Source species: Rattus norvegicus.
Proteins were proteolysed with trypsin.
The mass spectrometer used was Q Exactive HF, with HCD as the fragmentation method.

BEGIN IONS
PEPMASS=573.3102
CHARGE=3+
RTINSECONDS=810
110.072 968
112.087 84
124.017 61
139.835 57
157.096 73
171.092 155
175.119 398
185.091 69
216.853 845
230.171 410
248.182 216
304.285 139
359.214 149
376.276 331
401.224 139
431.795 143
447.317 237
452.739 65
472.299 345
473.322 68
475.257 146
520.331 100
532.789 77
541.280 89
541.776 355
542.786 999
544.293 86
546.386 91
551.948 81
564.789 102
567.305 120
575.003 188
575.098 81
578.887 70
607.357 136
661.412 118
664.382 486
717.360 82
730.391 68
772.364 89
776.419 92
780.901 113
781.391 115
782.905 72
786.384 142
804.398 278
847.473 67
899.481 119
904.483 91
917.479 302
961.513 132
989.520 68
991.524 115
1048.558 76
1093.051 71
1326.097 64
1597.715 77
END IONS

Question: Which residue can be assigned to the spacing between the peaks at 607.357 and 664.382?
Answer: The interval measures 57.025 and matches glycine (G), residue mass 57.021.

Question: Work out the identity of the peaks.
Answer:
- 376.276: y1
- 520.331: y3
- 607.357: y4
- 664.382: y5
- 401.224: y6(2+)
- 717.360: b4
- 804.398: b5
- 917.479: b6
- 786.384: b5-H2O
- 567.305: prec-H2O(3+)
- 110.072: H immonium
- 230.171: tag ion

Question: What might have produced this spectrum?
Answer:
#1 (tmt)-QETESLHGSSGK(tmt) | 95%

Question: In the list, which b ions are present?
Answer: b4, b5 and b6.